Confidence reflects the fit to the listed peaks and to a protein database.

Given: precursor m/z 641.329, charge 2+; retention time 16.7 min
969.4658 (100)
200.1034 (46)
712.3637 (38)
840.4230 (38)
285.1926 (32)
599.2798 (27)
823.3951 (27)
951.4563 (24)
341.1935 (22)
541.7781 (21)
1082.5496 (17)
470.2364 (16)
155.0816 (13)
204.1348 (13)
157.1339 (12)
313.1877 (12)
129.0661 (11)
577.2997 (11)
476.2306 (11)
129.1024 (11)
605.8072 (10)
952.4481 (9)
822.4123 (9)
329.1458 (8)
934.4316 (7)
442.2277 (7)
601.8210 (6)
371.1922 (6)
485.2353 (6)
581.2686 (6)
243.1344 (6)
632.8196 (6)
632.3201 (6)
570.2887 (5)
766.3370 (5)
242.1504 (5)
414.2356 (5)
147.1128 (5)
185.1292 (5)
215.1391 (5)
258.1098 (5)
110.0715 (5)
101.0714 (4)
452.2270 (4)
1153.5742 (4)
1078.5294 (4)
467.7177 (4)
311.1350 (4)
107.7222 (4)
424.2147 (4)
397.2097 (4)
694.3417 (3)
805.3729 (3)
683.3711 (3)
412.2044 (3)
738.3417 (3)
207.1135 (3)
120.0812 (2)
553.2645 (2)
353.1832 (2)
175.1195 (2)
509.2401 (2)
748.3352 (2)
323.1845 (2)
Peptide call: AGAIEQLEEHGK - 0.99
Modified residues: none
Molecular formula: C54H88N16O20
Matched intensity: 87%
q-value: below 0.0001
Taxon: Methanococcus maripaludis
Order not shown by the fragments: none
Explained peaks: 147.1128 -> y1 | 204.1348 -> y2 | 341.1935 -> y3 | 470.2364 -> y4 | 599.2798 -> y5 | 712.3637 -> y6 | 840.4230 -> y7 | 969.4658 -> y8 | 485.2353 -> y8 2+ | 1082.5496 -> y9 | 541.7781 -> y9 2+ | 577.2997 -> y10 2+ | 605.8072 -> y11 2+ | 129.0661 -> b2 | 200.1034 -> b3 | 313.1877 -> b4 | 442.2277 -> b5 | 570.2887 -> b6 | 683.3711 -> b7 | 129.1024 -> y1-H2O | 323.1845 -> y3-H2O | 452.2270 -> y4-H2O | 581.2686 -> y5-H2O | 822.4123 -> y7-H2O | 823.3951 -> y7-NH3 | 412.2044 -> y7-NH3 2+ | 951.4563 -> y8-H2O | 476.2306 -> y8-H2O 2+ | 553.2645 -> b6-NH3 | 101.0714 -> a2 | 285.1926 -> a4 | 414.2356 -> a5 | 632.3201 -> prec-H2O 2+ | 632.8196 -> prec-NH3 2+ | 157.1339 -> internal AI-CO | 185.1292 -> internal AI | 215.1391 -> internal IE-CO | 242.1504 -> internal QL | 243.1344 -> internal IE | 258.1098 -> internal EQ | 353.1832 -> internal IEQ-H2O | 371.1922 -> internal IEQ | 509.2401 -> internal LEEH | 110.0715 -> immonium H

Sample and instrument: Species in the dataset: Nitratidesulfovibrio vulgaris str. Hildenborough and Methanococcus maripaludis S2. Recorded for this sample: treatment: monoculture; material: whole cells; medium: CCMA medium, anaerobic, 37 °C; time: stationary phase. Digestion was done with trypsin. Fragmentation was carried out by HCD, with Orbitrap Exploris 480 as the instrument.